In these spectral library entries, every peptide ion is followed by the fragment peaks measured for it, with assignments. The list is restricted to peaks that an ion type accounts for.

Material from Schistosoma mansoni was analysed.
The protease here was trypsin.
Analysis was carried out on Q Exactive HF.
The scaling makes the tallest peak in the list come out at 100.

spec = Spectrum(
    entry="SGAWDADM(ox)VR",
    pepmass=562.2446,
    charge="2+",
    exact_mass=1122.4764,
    peakList=[(658.3142,100,"y6-CH4SO"),(722.3116,94,"y6"),(159.0915,88,"Imm-W"),(607.2854,43,"y5"),(543.2875,43,"y5-CH4SO"),(844.3921,41,"y7-CH4SO"),(145.0604,31,"b2"),(175.1186,18,"y1"),(908.3924,16,"y7"),(357.2238,16,"y3-CH4SO"),(421.2231,14,"y3"),(216.0974,13,"b3"),(536.2496,10,"y4"),(472.2509,9,"y4-CH4SO"),(117.0655,8,"a2"),(704.3020,3,"y6-H2O"),(198.0867,3,"b3-H2O"),(374.1811,2,"a4"),(402.1779,2,"b4")]
)
Match confidence: 0.99

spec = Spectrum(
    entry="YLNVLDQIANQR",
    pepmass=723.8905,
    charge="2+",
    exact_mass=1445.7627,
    peakList=[(136.0754,100,"Imm-Y"),(957.5105,98,"y8"),(844.4261,92,"y7"),(249.1593,66,"a2"),(729.4012,59,"y6"),(277.1540,59,"b2"),(1170.6255,53,"y10"),(175.1190,41,"y1"),(601.3438,19,"y5"),(488.2587,18,"y4"),(417.2211,12,"y3")]
)
Match confidence: 0.99

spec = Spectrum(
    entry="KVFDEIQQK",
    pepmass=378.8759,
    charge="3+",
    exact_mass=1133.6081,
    peakList=[(86.0969,100,"Imm-L/I"),(84.0810,49,"Imm-K-NH3"),(129.1021,39,"y1-H2O"),(386.2015,29,"y3-NH3"),(385.2184,22,"y3-H2O"),(84.0446,21,"Imm-E-H2O"),(120.0808,18,"Imm-F"),(102.0552,17,"Imm-E"),(490.2650,13,"b4"),(147.1124,13,"y1"),(516.3148,10,"y4"),(591.3118,10,"a5"),(258.1445,9,"y2-NH3"),(130.0860,8,"y1-NH3"),(619.3101,8,"b5"),(403.2296,7,"y3"),(375.2383,6,"b3"),(257.1241,6,"QQ internal"),(392.1443,5,"FDE internal"),(101.0710,5,"Imm-Q"),(601.2995,4,"b5-H2O"),(263.1022,4,"FD internal"),(275.1708,4,"y2"),(357.2282,4,"b3-H2O"),(257.1601,3,"y2-H2O"),(88.0395,3,"Imm-D"),(200.1751,2,"a2"),(228.1705,2,"b2")]
)
Match confidence: 0.99